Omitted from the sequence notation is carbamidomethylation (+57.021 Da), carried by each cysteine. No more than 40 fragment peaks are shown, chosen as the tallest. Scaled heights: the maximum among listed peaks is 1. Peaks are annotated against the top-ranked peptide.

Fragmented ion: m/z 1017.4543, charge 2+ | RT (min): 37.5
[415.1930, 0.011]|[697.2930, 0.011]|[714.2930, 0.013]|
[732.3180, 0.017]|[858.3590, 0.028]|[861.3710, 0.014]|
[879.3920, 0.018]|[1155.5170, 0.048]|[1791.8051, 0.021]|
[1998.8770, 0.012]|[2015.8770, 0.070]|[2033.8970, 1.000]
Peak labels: 415.1930 [b4] | 714.2930 [b7-H2O] | 732.3180 [b7] | 858.3590 [y8] | 861.3710 [b8-H2O] | 879.3920 [b8] | 1155.5170 [y11] | 1791.8051 [y17] | 2033.8970 [p]
Sequence: NQTASTEFPTVGGHDAMDR (confidence 90%)
Modifications: none
Calculated monoisotopic mass: 2032.8909 Da
Backbone bonds with an ion: 5 of 18
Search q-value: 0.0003
Source protein: Outer membrane protein beta-barrel domain-containing protein (BKM63_07515, A0A1J7CAI1)
Residues: 38-56
Neutral mass: 2032.894 Da
Peptide ends: one end was not made by the enzyme
Stretches of unproven order: N1-Q2, T3-A4, S5-E7, P9-V11, G12-R19

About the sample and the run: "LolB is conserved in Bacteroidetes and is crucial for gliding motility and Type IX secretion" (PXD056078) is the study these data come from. Material from Flavobacterium johnsoniae was analysed. The proteins were cleaved with trypsin. Mass spectrometer used: timsTOF Pro.